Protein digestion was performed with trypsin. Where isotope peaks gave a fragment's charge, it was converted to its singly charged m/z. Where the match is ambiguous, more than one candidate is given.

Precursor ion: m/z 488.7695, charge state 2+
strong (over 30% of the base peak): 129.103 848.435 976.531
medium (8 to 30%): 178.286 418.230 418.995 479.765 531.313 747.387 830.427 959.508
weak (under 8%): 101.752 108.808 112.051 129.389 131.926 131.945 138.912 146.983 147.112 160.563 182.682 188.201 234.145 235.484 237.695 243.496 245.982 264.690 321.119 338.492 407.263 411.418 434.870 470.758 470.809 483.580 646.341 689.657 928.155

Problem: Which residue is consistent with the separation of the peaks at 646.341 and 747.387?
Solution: Taking the difference yields 101.046, in agreement with threonine (T), residue mass 101.048.

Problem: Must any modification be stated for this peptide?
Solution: No modification to report.

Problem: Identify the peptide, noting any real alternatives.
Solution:
- KTTDIPSSK	very high

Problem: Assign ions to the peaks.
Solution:
y1-H2O 129.103
y1 147.112
y2 234.145
y4 418.230
p-H2O++ 479.765
y5 531.313
y6 646.341
y7 747.387
b8 830.427
y8 848.435
p 976.531

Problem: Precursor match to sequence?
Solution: A theoretical m/z of 488.7691 puts the error at +0.8 ppm.

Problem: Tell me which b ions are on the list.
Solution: b8.

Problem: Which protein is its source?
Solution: Protein kinase domain-containing protein (A0A913YEG5), residues 286 to 294.